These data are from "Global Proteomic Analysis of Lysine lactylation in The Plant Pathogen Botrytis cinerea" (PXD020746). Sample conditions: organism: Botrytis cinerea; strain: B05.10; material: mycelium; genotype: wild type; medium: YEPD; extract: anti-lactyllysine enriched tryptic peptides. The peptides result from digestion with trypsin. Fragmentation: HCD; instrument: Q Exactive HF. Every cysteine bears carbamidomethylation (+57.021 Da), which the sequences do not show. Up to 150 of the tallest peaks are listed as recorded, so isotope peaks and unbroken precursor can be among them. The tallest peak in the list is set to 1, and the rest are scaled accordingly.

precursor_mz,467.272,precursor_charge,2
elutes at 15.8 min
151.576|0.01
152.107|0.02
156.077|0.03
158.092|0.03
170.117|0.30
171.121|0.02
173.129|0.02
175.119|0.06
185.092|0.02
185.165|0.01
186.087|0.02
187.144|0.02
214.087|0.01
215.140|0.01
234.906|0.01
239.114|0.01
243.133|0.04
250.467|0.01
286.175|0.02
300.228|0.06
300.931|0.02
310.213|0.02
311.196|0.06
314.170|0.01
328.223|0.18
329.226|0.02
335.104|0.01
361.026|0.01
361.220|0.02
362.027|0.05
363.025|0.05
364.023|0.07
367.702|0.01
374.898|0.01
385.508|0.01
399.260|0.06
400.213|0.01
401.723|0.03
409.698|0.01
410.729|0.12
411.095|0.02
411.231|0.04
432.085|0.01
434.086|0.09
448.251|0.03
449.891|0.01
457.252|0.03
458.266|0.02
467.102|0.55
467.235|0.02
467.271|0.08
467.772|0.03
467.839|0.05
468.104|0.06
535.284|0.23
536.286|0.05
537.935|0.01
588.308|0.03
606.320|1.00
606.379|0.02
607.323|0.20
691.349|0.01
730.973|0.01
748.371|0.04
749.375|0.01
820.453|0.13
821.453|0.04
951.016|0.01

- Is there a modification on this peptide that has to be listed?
  Yes. What should be reported: hydroxyisobutyrylation on K2.

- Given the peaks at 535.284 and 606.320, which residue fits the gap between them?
  The gap is 71.036, which matches alanine (A), residue mass 71.037.

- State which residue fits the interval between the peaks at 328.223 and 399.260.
  Between the peaks lies a gap of 71.037, matching alanine (A), for which the residue mass is 71.037.

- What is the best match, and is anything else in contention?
  * LK[hydroxyisobutyryl]ASSSVR (very likely)

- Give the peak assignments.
  y1-NH3 (158.09); y1 (175.12); internal K[hydroxyisobutyryl]A (286.18); a2 (300.23); b2-H2O (310.21); b2-NH3 (311.20); b2 (328.22); b2 iso1 (329.23); y3 (361.22); b3 (399.26); y7-H2O++ (401.72); y7++ (410.73); y7++ iso1 (411.23); y4 (448.25); parent-H2O++ (458.27); parent++ (467.27); parent++ iso1 (467.77); y5 (535.28); y5 iso1 (536.29); y6-H2O (588.31); y6 (606.32); y6 iso1 (607.32); y7 (820.45); y7 iso1 (821.45)

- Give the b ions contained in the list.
  b2 and b3.

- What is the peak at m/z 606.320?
  m/z 606.320 is due to y6, that is, the last 6 residues (ASSSVR), charge 1+.